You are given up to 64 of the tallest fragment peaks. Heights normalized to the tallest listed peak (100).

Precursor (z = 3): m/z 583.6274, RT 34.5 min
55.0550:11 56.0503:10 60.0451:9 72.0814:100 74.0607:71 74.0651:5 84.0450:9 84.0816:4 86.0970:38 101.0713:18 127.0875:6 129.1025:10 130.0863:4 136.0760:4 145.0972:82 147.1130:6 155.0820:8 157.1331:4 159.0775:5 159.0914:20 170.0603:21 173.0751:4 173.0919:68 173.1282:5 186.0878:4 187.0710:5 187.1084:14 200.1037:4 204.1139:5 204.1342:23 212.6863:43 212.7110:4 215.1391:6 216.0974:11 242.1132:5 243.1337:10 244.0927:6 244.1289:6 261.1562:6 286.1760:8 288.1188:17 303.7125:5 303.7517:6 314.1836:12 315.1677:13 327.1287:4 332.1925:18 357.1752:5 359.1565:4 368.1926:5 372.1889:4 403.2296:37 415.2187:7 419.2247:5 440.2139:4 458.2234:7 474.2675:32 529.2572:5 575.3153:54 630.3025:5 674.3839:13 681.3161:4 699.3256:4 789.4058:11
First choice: TALENTSATADVTAAQGK
Match probability: 99%
Mods: none; Elemental formula: C71H121N21O30; Precursor mass error: +0.9 ppm; Share of listed intensity explained: 80%; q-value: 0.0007; Species: Fructobacillus tropaeoli; Peptide ends: one end was not made by the enzyme
What each peak is:
55.0550 11 ?
56.0503 10 ?
60.0451 9 S immonium
72.0814 100 V immonium
74.0607 71 y1++
74.0651 5 ?
84.0450 9 E-H2O immonium
84.0816 4 K-NH3 immonium
86.0970 38 L/I immonium
101.0713 18 Q immonium
127.0875 6 ?
129.1025 10 y1-H2O
130.0863 4 y1-NH3
136.0760 4 ?
145.0972 82 a2
147.1130 6 y1
155.0820 8 b2-H2O
157.1331 4 ?
159.0775 5 int. SA
159.0914 20 ?
170.0603 21 ?
173.0751 4 ?
173.0919 68 b2
173.1282 5 ?
186.0878 4 int. QG
187.0710 5 int. AD
187.1084 14 y2-NH3
200.1037 4 int. AQ
204.1139 5 ?
204.1342 23 y2
212.6863 43 ?
212.7110 4 ?
215.1391 6 int. LE-CO
216.0974 11 int. NT
242.1132 5 ?
243.1337 10 int. LE
244.0927 6 int. EN
244.1289 6 int. ATA
261.1562 6 ?
286.1760 8 b3
288.1188 17 int. TAD
303.7125 5 ?
303.7517 6 ?
314.1836 12 y3-H2O
315.1677 13 y3-NH3
327.1287 4 ?
332.1925 18 y3
357.1752 5 int. LEN
359.1565 4 int. ATAD
368.1926 5 ?
372.1889 4 int. TAAQ
403.2296 37 y4
415.2187 7 b4
419.2247 5 ?
440.2139 4 ?
458.2234 7 int. LENT
474.2675 32 y5
529.2572 5 b5
575.3153 54 y6
630.3025 5 ?
674.3839 13 y7
681.3161 4 ?
699.3256 4 b7-H2O
789.4058 11 y8

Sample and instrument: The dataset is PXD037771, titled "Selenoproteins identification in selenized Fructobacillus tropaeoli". This sample is of Fructobacillus tropaeoli origin. Experimental condition: strain: CRL 2034; material: cell-free extract; medium: MRSf; time: 24 h growth; extract: size-exclusion chromatography selenium peak fraction, trypsin digest. The digest was prepared with trypsin. Mass spectrometer Q Exactive HF, fragmentation HCD.